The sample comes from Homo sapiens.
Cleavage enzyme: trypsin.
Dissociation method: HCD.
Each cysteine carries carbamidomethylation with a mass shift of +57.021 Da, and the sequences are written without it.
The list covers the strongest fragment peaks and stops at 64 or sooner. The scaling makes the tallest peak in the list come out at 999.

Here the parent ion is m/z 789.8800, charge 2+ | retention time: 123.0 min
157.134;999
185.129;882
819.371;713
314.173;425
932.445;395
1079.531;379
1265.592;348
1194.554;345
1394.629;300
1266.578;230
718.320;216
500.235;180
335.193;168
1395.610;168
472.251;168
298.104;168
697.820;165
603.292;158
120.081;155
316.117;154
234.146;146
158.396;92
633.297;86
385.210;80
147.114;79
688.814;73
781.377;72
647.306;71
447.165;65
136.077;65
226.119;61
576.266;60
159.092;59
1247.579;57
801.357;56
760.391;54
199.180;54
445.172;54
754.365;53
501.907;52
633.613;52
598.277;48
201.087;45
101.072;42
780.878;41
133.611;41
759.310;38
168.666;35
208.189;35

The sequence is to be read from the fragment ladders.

The precursor at m/z 789.8800 with charge 2+ has a neutral mass of 1577.745 Da.

The y-ion series, read from the C-terminus, with a start of 19.018 (water plus a proton):
y1 147.114: +128.096 = K
y2 234.146: +87.032 = S
y3 335.193: +101.047 = T
y4 472.251: +137.058 = H
y5 603.292: +131.041 = M
y6 718.320: +115.028 = possibly D
y7 819.371: +101.051 = T
y8 932.445: +113.074 = L/I
y9 1079.531: +147.086 = F
y10 1194.554: +115.023 = D
y11 1265.592: +71.038 = A
y12 1394.629: +129.037 = E
The gap from the last y ion to the whole peptide (MH+) is 184.12, which corresponds to tentatively A + L/I, order unknown

For the b series, read from the N-terminus and start from a proton (1.007):
b2 185.129: +184.122 = tentatively A + L/I, order unknown
b3 314.173: +129.044 = E
b4 385.210: +71.037 = A
b5 500.235: +115.025 = D
b6 647.306: +147.071 = F
b7 760.391: +113.085 = L/I

The steps fix [184.122]EADFLT[115.028]MHTSK, where a mass stands for residues that they leave open. L is written for L/I.

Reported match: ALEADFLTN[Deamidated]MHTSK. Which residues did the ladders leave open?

Gap 184.122 -> AL (184.121)
Gap 115.028 -> N[Deamidated] (115.027)
The peptide's calculated mass is 1577.740 Da.

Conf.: 0.99
Assigned peaks:
120.081	immonium F
147.114	y1
157.134	a2
185.129	b2
201.087	int EA
234.146	y2
298.104	int EAD-H2O
314.173	b3
316.117	int EAD
335.193	y3
385.210	b4
472.251	y4
500.235	b5
603.292	y5
633.297	y11(2+)
647.306	b6
688.814	y12-H2O(2+)
697.820	y12(2+)
718.320	y6
754.365	y13(2+)
760.391	b7
780.878	p-H2O(2+)
781.377	p-NH3(2+)
801.357	y7-H2O
819.371	y7
932.445	y8
1079.531	y9
1194.554	y10
1247.579	y11-H2O
1265.592	y11
1394.629	y12